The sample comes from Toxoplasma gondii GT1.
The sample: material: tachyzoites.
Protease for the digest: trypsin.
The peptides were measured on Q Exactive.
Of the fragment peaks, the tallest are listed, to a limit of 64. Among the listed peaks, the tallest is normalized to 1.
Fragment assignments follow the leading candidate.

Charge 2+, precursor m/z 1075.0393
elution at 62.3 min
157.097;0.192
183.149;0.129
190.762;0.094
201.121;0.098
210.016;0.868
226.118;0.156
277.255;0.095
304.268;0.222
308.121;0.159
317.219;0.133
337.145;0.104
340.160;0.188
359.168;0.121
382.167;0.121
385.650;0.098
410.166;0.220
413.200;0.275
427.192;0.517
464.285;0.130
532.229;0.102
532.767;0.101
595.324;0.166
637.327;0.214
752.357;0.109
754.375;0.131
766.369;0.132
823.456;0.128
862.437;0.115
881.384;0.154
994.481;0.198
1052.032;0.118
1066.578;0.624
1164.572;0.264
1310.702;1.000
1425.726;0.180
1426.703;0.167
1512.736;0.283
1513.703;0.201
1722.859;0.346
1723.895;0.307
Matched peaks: y3 (317.219); y4 (464.285); y5 (595.324); y9 (1066.578); y11 (1310.702); y12 (1425.726); y13 (1512.736); y15 (1722.859); b5 (427.192); b7 (637.327); b5-NH3 (410.166); a2 (157.097); int(LS) (201.121); int(PAG) (226.118); int(PAGN) (340.160); int(PFN) (359.168); int(PLSD) (413.200)
Possible identities:
  SPAGNPLSDPFPFNLMFGLK [highly likely, 90%]
Formula: C101H149N23O27S; Precursor mass error: -3.4 ppm; Intensity explained: 54%; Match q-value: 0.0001; Protein match: glycine--tRNA ligase (TGGT1_256990, S7UYX0); Position in protein: 281-300; Stretches of unproven order: S1-N5, P6-L7, P10-F11, P12-L15, G18-K20